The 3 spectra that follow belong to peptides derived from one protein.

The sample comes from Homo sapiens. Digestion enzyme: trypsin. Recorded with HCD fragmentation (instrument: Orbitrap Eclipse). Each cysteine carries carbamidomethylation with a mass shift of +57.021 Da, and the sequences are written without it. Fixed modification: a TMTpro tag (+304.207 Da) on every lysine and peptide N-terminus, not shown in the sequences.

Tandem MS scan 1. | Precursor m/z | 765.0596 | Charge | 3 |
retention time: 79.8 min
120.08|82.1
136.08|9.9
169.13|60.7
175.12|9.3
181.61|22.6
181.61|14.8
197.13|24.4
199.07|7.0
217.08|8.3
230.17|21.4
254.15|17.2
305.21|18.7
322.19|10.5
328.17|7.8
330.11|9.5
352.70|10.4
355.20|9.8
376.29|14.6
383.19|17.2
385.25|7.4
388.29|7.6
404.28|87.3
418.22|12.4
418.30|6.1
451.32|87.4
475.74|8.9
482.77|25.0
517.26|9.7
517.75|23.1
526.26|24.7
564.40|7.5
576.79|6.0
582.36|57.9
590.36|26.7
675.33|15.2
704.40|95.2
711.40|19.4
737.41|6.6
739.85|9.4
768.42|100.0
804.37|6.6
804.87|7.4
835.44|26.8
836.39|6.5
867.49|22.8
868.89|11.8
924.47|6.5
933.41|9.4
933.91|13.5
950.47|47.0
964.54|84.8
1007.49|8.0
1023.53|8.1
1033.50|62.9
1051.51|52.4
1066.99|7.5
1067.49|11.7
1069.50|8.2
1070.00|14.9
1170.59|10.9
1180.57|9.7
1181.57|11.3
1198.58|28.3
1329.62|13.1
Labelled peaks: y1 +K = 451.32 | y2 +M = 582.36 | y3 +E = 711.40 | y4 +G = 768.42 | y5 +V = 867.49 | y6 +P = 964.54 | y6++ = 482.77 | b1 +V = 404.28 | b2 +W = 590.36 | b3 +N = 704.40 | b4 +M = 835.44 | b5 +D = 950.47 | b6 +T = 1051.51 | b7 +F = 1198.58 | b8 +M = 1329.62 | b6-H2O = 1033.50 | b7-H2O = 1180.57 | a1 = 376.29 | a7 = 1170.59 | internal-PV-CO = 169.13 | internal-PV = 197.13 | internal-DT-H2O = 199.07 | internal-DT = 217.08 | internal-PVG = 254.15 | internal-MPV = 328.17 | internal-PVGE = 383.19 | immonium F = 120.08 | intact tag = 305.21 | b7-H2O iso1 = 1181.57
Putative IDs: {"VWNMDTFMPVGEMK": "99%"}

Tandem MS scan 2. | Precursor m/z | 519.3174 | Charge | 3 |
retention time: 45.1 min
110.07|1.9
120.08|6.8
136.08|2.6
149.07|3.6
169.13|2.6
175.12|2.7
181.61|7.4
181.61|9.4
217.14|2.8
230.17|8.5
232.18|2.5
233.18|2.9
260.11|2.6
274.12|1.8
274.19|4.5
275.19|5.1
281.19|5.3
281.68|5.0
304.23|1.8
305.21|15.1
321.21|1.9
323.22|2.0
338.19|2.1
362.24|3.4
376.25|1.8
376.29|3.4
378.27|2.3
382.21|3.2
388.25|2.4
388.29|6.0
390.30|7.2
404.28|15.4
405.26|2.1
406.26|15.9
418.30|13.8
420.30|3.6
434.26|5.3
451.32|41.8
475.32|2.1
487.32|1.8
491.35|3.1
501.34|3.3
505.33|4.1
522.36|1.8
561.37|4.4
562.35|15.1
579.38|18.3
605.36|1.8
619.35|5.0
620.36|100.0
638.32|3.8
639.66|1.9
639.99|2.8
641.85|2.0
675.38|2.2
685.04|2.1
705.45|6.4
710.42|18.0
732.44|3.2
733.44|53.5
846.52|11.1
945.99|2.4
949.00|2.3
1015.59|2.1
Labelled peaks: y1 +K = 451.32 | y2 +Q = 579.38 | y3 +M = 710.42 | b1 +V = 404.28 | b2 +T = 505.33 | b3 +D = 620.36 | b4 +I = 733.44 | b5 +I = 846.52 | y2-H2O = 561.37 | y2-NH3 = 562.35 | y2-NH3++ = 281.68 | b2-H2O = 487.32 | a1 = 376.29 | a4 = 705.45 | internal-MQ = 260.11 | intact tag = 305.21
Putative IDs: {"VTDIIMQK": "99%"}

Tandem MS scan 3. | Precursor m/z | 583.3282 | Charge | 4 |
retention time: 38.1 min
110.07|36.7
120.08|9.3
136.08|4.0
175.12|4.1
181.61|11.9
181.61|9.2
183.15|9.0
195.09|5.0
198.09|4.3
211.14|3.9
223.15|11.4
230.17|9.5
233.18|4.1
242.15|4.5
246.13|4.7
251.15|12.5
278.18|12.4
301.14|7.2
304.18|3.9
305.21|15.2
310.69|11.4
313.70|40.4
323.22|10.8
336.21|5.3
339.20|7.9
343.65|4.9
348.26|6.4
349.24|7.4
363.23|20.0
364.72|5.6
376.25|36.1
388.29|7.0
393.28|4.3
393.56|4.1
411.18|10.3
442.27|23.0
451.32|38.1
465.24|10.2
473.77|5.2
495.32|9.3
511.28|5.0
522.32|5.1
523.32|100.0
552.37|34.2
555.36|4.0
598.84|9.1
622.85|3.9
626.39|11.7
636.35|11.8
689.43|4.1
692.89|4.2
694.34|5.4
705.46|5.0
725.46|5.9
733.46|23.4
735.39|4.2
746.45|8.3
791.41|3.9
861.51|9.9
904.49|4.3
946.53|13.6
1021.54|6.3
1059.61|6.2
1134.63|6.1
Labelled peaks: y1 +K = 451.32 | y2 +T = 552.37 | y3 +H = 689.43 | y4 +G = 746.45 | y6 +AE = 946.53 | y6++ = 473.77 | y7 +I = 1059.61 | y8++ +H = 598.84 | y10++ +CI = 735.39 | y13++ +PLQ = 904.49 | b1 +A = 376.25 | b2 +F = 523.32 | b4 +PL = 733.46 | b5 +Q = 861.51 | b6 +C = 1021.54 | b7 +I = 1134.63 | b8++ +H = 636.35 | b9++ +I = 692.89 | y3-H2O++ = 336.21 | y4-H2O++ = 364.72 | a1 = 348.26 | a2 = 495.32 | a4 = 705.46 | internal-PL-CO = 183.15 | internal-GH = 195.09 | internal-PL = 211.14 | internal-IH-CO = 223.15 | internal-LQ = 242.15 | internal-IH = 251.15 | internal-PLQ = 339.20 | internal-CIH = 411.18 | immonium H = 110.07 | immonium F = 120.08 | intact tag = 305.21
Putative IDs: {"AFPLQCIHIAEGHTK": "99%"}

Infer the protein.
Kinesin-like protein KIF21A (KIF21A, Q7Z4S6).